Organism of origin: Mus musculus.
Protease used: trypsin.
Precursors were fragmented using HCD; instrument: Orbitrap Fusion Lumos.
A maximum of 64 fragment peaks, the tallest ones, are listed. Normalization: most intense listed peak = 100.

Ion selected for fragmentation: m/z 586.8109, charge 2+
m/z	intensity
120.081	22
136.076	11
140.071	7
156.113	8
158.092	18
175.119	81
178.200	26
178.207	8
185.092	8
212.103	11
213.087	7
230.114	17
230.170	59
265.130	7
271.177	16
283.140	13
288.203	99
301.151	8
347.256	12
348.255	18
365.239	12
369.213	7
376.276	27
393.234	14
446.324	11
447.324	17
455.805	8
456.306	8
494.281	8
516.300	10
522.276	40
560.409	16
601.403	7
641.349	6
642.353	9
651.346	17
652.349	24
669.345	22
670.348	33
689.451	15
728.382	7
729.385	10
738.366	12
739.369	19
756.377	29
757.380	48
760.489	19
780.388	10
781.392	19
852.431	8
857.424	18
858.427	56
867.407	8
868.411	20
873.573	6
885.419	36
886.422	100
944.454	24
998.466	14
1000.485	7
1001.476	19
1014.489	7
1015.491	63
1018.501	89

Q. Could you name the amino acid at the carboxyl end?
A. R, that is, arginine.

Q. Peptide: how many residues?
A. 7 residues in total.

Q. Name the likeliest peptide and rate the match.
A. [+229.1629]-YEFSEIR (99%)

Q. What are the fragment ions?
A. y2 at 288.20; y1 at 175.12; cleaved tag at 230.17; b2 at 522.28; b5 at 885.42; b4 at 756.38; b3 at 669.35; immonium F at 120.08; y1-NH3 at 158.09; a5 at 857.42; y5 at 651.35; y2-NH3 at 271.18; b1 at 393.23; a1 at 365.24; b4-H2O at 738.37; immonium Y at 136.08; y6 at 780.39; a2 at 494.28; b5-H2O at 867.41; a4 at 728.38; a3 at 641.35

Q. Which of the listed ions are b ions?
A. b1, b2, b3, b4 and b5.

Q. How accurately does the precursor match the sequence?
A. The error is -0.3 ppm relative to the theoretical m/z of 586.8111.